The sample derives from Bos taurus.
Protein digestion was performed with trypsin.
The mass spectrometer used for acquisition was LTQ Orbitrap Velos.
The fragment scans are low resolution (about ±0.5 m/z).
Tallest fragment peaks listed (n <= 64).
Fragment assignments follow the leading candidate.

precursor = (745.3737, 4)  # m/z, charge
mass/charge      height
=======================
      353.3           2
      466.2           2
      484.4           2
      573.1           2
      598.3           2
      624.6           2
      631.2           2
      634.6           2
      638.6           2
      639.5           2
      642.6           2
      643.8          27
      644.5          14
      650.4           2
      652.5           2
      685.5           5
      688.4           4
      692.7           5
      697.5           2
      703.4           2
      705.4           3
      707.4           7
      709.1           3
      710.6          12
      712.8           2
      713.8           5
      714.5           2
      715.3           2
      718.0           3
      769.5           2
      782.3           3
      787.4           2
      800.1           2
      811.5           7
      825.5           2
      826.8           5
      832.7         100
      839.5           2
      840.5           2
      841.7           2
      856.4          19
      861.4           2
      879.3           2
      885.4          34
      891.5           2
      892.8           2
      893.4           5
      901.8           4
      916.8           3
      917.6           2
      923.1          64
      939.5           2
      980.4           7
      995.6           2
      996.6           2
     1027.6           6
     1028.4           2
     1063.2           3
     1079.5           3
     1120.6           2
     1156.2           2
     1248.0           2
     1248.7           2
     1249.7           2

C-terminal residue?
It is lysine (K).

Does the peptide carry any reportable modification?
Yes - oxidation on M12 and oxidation on M15.

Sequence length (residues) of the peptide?
It contains 27 residues.

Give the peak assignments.
1027.6 [y17(2+)], 1063.2 [y18(2+) +A], 1120.6 [y19(2+) +D], 856.4 [y23(3+)], 885.4 [y24(3+) +S], 923.1 [y25(3+) +I]

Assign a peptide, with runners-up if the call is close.
VIISAPSADAPM(+15.99)FVM(+15.99)GVNHEKYNNTLK
Certainty: secure

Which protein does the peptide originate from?
Glyceraldehyde-3-phosphate dehydrogenase (GAPDH, P10096), residues 117 to 143; number of other genes with the same peptide: 4.

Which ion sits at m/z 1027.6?
The signal at m/z 1027.6 corresponds to y17(2+), namely the last 17 residues (PMFVMGVNHEKYNNTLK), charge 2+.

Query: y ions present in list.
y17, y18, y19, y23, y24 and y25.

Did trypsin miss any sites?
n = 1; after K21.